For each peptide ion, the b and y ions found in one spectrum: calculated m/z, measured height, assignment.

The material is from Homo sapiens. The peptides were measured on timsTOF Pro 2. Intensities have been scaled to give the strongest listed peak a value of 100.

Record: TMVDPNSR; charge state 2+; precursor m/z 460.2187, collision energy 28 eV
332.164 5 b(3)
376.194 4 y(3)
473.247 100 y(4)
588.274 38 y(5)
687.342 40 y(6)
818.383 20 y(7)

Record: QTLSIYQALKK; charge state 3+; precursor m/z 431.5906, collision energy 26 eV
275.208 32 y(2)
375.729 29 y(6)^2
388.292 11 y(3)
459.329 20 y(4)
475.787 67 y(8)^2
587.388 100 y(5)
750.451 18 y(6)
950.567 18 y(8)

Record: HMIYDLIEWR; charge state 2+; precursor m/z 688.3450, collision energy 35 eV
269.107 24 b(2)
361.198 100 y(2)
382.191 31 b(3)
603.325 56 y(4)
660.281 31 b(5)
716.409 47 y(5)
831.436 26 y(6)
886.449 11 b(7)
994.499 65 y(7)
1015.492 33 b(8)
1107.583 14 y(8)
1238.624 30 y(9)

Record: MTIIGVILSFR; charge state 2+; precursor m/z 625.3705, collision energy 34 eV
409.219 19 y(3)
516.285 56 b(5)
522.303 40 y(4)
635.388 81 y(5)
734.456 39 y(6)
791.477 100 y(7)
904.561 61 y(8)
1017.646 70 y(9)
1118.693 54 y(10)

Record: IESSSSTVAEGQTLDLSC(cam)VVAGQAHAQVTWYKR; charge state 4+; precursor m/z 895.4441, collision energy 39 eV
303.214 10 y(2)
466.277 58 y(3)
526.288 43 y(8)^2
652.357 25 y(4)
722.876 10 y(12)^2
753.404 39 y(5)
758.394 12 y(13)^2
791.378 34 b(8)
807.929 100 y(14)^2
857.463 48 y(15)^2
937.478 40 y(16)^2
980.531 37 y(7)
980.994 62 y(17)^2
1037.536 26 y(18)^2
1051.568 10 y(8)
1095.050 19 y(19)^2
1151.592 14 y(20)^2
1176.538 41 b(12)
1202.115 22 y(21)^2
1359.177 21 y(24)^2
1394.695 12 y(25)^2

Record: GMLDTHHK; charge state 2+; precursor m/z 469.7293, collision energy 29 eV
284.172 84 y(2)
417.180 9 b(4)
421.231 62 y(3)
522.278 100 y(4)
637.305 39 y(5)
655.287 7 b(6)
750.389 71 y(6)
792.346 7 b(7)

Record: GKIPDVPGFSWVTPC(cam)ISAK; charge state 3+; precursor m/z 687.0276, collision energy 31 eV
299.208 65 b(3)
305.182 25 y(3)
338.178 62 y(6)^2
388.702 60 y(7)^2
418.266 11 y(4)
456.253 78 b(9)^2
499.769 24 b(10)^2
578.297 53 y(5)
592.809 12 b(11)^2
610.356 24 b(6)
642.343 100 b(12)^2
648.326 24 y(11)^2
675.349 70 y(6)
676.837 10 y(12)^2
692.867 60 b(13)^2
725.363 33 y(13)^2
764.430 11 b(8)
776.397 94 y(7)
875.466 70 y(8)
911.499 34 b(9)
998.531 50 b(10)
1061.545 49 y(9)
1148.577 38 y(10)
1184.610 30 b(11)
1352.667 10 y(12)
1384.726 12 b(13)
1449.719 42 y(13)

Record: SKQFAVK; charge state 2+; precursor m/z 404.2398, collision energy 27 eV
246.181 100 y(2)
317.218 38 y(3)
344.193 58 b(3)
464.287 38 y(4)
491.261 36 b(4)
562.298 34 b(5)
592.345 51 y(5)

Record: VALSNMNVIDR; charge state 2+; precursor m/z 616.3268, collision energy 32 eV
290.146 61 y(2)
371.229 53 b(4)
403.230 57 y(3)
485.272 46 b(5)
502.298 42 y(4)
616.341 93 y(5)
730.355 10 b(7)
747.382 34 y(6)
829.424 10 b(8)
861.425 23 y(7)
948.457 100 y(8)
1061.541 46 y(9)
1132.578 30 y(10)